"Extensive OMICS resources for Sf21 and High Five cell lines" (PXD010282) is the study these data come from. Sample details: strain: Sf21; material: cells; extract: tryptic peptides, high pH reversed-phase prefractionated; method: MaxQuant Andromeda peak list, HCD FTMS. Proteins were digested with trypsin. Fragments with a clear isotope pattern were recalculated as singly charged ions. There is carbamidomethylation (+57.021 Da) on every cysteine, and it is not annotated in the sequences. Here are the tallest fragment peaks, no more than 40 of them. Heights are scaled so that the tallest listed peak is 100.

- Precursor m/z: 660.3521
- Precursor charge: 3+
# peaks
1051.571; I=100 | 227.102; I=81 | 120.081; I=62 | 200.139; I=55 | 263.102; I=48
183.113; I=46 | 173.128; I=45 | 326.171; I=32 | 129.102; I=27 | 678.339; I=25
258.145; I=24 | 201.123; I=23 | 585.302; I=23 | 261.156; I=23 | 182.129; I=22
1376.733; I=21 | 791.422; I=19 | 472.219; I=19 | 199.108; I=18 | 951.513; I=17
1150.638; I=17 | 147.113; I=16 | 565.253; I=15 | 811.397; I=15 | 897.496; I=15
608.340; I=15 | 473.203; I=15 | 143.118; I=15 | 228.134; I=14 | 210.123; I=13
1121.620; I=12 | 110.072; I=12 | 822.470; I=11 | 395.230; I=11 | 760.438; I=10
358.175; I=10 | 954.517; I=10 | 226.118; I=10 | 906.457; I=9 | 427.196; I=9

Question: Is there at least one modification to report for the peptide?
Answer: No, none.

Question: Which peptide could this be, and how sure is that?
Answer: QVFDLPEVPGHCLLLNK
Match probability: 99%
Competing matches: none

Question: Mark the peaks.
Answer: y1 at 147.113 | y2 at 261.156 | y6 at 760.438 | y7 at 897.496 | y8 at 954.517 | y9 at 1051.571 | y10 at 1150.638 | y12 at 1376.733 | b2 at 228.134 | y1-H2O at 129.102 | b2-H2O at 210.123 | b3-NH3 at 358.175 | b4-H2O at 472.219 | b4-NH3 at 473.203 | b5-H2O at 585.302 | b7-H2O at 811.397 | a2 at 200.139 | int. PE-CO at 199.108 | int. PE at 227.102 | int. FD at 263.102 | int. DLP at 326.171 | int. PGHCL at 565.253 | int. PGHCLL at 678.339 | Imm-H at 110.072 | Imm-F at 120.081

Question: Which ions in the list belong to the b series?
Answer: b2.

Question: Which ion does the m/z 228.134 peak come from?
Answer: m/z 228.134 is due to b2, that is, the first 2 residues (QV), charge 1+.